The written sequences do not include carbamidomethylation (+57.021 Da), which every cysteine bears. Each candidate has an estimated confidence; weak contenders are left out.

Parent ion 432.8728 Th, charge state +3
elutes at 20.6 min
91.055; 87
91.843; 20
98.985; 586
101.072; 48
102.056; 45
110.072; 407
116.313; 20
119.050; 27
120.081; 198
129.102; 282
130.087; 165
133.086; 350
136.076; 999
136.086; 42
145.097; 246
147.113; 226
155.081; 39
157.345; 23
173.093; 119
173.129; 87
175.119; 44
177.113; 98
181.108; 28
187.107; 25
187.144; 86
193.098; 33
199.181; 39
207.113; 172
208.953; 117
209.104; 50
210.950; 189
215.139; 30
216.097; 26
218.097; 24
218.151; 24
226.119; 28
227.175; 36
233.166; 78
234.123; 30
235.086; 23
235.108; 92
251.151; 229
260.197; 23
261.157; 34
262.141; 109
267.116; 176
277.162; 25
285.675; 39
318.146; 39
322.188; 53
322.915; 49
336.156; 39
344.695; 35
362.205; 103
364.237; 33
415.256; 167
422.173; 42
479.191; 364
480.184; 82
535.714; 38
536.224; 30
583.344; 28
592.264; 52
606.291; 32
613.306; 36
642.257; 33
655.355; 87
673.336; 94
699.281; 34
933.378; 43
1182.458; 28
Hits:
  ILHAYGYGCDK (secure)
Mods: only the fixed ones
Theoretical neutral mass: 1295.5969 Da
Mass error: -0.2 ppm
Intensity explained: 41%
Bond coverage: 9 of 10
Source protein: 7-cyano-7-deazaguanine synthase (queC, O25356)
Residues the ladder does not order: A4-Y5
Annotated peaks:
147.113,y1
262.141,y2
422.173,y3
479.191,y4
642.257,y5
699.281,y6
933.378,y8
535.714,y9++
592.264,y10++
227.175,b2
364.237,b3
655.355,b6
129.102,y1-H2O
130.087,y1-NH3
199.181,a2
322.188,int LHA
110.072,immonium H
136.076,immonium Y

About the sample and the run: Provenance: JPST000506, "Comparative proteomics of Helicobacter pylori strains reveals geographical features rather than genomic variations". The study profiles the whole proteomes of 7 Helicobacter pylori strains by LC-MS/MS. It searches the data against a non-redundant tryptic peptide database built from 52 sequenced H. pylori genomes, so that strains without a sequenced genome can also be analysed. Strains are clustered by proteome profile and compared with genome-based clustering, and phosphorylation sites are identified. Experimental condition: organism: Helicobacter pylori. The protease used was trypsin.